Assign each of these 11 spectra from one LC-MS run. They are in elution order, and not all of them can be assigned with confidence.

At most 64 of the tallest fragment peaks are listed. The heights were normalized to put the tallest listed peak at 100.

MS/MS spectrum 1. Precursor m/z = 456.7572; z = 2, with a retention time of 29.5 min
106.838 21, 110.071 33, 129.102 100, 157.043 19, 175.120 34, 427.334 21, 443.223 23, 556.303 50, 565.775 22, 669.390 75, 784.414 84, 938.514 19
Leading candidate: KDILMHR
Assignment confidence: 0.99
Annotation: [(110.07, "Imm-H"), (175.12, "y1"), (443.22, "y3"), (556.30, "y4"), (669.39, "y5"), (784.41, "y6")]

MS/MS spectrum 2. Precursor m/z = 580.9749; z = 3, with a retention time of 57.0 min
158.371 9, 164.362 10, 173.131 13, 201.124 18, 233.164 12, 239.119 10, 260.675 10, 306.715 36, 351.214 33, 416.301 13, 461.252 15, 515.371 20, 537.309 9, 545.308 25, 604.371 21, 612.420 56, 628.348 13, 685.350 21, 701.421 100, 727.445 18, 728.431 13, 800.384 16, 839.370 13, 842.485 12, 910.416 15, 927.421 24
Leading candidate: NGPSDQKEALPTGVTVK
Assignment confidence: 0.60
Annotation: [(351.21, "y7^2"), (604.37, "y6"), (701.42, "y7"), (927.42, "b9")]

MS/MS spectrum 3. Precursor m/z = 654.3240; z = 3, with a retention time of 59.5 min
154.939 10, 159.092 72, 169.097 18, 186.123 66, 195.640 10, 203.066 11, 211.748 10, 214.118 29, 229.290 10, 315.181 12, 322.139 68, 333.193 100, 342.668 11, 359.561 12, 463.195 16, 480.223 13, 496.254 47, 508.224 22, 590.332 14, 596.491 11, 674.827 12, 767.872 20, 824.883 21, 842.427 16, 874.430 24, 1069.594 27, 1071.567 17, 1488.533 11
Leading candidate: NVVNSVDYVEHAKEETK
Assignment confidence: 0.90
Annotation: [(186.12, "a2"), (214.12, "b2"), (496.25, "b5-H2O"), (674.83, "y11^2"), (767.87, "y13^2"), (824.88, "y14^2"), (842.43, "y7"), (874.43, "y15^2")]

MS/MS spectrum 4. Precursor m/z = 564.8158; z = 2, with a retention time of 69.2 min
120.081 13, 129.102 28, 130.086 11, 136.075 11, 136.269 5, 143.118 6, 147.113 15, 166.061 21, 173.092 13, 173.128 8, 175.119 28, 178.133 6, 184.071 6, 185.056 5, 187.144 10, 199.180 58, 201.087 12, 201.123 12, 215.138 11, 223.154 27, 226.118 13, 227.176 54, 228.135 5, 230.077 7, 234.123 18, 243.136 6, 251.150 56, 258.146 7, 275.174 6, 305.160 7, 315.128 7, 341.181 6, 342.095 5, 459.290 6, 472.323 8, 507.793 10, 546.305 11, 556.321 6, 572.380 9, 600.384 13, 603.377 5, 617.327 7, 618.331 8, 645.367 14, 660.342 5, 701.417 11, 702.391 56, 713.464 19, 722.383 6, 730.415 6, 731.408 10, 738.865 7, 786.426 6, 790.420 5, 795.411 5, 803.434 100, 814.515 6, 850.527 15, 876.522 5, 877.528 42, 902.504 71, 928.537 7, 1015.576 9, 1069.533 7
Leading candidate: AENLELAIQK
Assignment confidence: 0.90
Annotation: [(129.10, "y1-H2O"), (130.09, "y1-NH3"), (147.11, "y1"), (173.09, "a2"), (201.09, "b2"), (258.15, "y2-NH3"), (275.17, "y2"), (315.13, "b3"), (459.29, "y4"), (572.38, "y5"), (701.42, "y6"), (814.52, "y7"), (928.54, "y8")]

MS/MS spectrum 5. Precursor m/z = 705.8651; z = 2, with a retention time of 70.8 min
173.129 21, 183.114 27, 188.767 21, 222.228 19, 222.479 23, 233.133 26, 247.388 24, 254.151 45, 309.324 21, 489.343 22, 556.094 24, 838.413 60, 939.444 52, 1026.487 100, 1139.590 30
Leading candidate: LSALSTGSNEYLR
Assignment confidence: 0.90
Annotation: [(173.13, "a2"), (183.11, "b2-H2O"), (254.15, "b3-H2O"), (838.41, "y7"), (939.44, "y8"), (1026.49, "y9"), (1139.59, "y10")]

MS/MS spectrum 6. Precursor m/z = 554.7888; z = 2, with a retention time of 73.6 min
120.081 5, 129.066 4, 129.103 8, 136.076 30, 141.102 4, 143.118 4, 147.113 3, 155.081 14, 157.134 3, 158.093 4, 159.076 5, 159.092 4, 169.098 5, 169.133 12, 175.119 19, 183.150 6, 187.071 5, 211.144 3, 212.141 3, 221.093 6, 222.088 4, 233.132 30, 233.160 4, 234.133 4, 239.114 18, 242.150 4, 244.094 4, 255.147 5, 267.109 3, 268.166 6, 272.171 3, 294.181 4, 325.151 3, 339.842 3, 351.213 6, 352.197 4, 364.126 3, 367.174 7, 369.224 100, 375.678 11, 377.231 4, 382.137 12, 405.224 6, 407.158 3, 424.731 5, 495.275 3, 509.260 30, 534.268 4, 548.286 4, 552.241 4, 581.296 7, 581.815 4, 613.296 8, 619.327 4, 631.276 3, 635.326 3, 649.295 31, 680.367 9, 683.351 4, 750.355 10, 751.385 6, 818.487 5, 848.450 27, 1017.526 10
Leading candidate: M[Oxidation]LPAVTFEGK
Assignment confidence: 0.99
Annotation: [(120.08, "Imm-F"), (129.10, "y1-H2O"), (147.11, "y1"), (233.13, "a2"), (294.18, "b3-CH4SO"), (424.73, "y8^2"), (581.30, "y5"), (680.37, "y6"), (751.39, "y7"), (848.45, "y8")]
Probable second peptide in the scan: THQKPIIQSEYGADAIPGIHEDPPR, 5+, precursor 554.69. Ions: y1 175.12, b2 239.11, y2 272.17, b3 367.17, y3 369.22, y5 613.30, y6 750.36, b7 818.49

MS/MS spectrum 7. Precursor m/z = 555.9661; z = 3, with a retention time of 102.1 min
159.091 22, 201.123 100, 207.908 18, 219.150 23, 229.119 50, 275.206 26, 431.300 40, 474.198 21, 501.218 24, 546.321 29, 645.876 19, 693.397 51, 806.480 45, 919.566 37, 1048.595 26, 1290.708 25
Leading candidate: VEFGGGAELLFDGVKK
Assignment confidence: 0.99
Annotation: [(201.12, "a2"), (229.12, "b2"), (275.21, "y2"), (431.30, "y4"), (546.32, "y5"), (693.40, "y6"), (806.48, "y7"), (919.57, "y8"), (1048.60, "y9"), (1290.71, "y13")]

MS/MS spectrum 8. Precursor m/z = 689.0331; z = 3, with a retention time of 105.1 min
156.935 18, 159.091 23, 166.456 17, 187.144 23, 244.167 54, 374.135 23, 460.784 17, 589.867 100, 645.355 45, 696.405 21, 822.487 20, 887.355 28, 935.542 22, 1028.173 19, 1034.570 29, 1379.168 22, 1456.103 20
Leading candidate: M[Oxidation]PEMAVPDVRLPEVQLPK
Assignment confidence: 0.45
Other possibilities: MPEM[Oxidation]AVPDVRLPEVQLPK 0.15
The site of the modification is ambiguous.
Annotation for the first candidate: [(244.17, "y2"), (374.14, "b3"), (589.87, "y10^2"), (696.41, "y6-NH3"), (887.36, "b8")]

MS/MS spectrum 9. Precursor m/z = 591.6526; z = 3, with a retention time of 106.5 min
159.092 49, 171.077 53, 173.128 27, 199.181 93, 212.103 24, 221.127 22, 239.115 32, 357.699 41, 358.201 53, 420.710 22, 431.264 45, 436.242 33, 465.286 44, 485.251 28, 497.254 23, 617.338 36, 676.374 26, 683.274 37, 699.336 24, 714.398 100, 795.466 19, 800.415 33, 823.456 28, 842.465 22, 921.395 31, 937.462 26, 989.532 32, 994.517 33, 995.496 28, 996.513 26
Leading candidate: YIHAFVSLGAPWGGVAK
Assignment confidence: 0.90
Annotation: [(159.09, "Imm-W"), (357.70, "y7^2"), (431.26, "y5"), (485.25, "b4"), (497.25, "int(PWGGV)"), (617.34, "y6"), (714.40, "y7"), (800.42, "b7-H2O"), (842.47, "y9")]

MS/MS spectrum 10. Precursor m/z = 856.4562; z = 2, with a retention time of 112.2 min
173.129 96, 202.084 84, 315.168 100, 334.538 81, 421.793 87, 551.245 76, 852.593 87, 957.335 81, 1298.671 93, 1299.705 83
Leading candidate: SNLVAMEQSILHLEK
Assignment confidence: 0.60
Annotation: [(202.08, "b2"), (315.17, "b3"), (1298.67, "y11")]

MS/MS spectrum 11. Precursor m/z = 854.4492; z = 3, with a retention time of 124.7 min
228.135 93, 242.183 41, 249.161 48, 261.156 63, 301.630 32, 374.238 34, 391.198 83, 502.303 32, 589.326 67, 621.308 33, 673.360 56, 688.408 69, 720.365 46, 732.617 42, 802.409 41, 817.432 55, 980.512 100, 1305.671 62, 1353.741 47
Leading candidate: LNYIEGTKMLAAYLYEVSQLKN
Assignment confidence: 0.90
Annotation: [(228.14, "b2"), (261.16, "y2"), (374.24, "y3"), (391.20, "b3"), (502.30, "y4"), (589.33, "y5"), (688.41, "y6"), (817.43, "y7"), (980.51, "y8"), (1305.67, "b12")]

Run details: Species sampled: Mus musculus. The protease here was trypsin. Fragment spectra were generated by HCD and measured on Orbitrap Exploris 480.